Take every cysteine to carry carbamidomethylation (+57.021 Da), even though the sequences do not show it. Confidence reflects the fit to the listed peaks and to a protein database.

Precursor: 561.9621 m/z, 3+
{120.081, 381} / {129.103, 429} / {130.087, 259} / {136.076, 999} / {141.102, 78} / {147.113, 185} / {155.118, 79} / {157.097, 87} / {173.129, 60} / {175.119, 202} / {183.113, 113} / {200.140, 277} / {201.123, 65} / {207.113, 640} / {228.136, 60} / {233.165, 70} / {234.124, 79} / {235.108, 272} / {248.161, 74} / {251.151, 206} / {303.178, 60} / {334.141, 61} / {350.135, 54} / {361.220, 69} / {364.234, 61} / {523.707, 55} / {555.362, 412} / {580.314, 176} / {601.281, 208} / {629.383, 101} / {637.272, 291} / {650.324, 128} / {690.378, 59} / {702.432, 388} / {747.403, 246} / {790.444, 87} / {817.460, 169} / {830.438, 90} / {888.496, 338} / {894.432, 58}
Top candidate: not identified
Precursor neutral mass: 1682.864 Da

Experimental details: Protease used: trypsin. MS2 spectra: HCD, acquired on Q Exactive.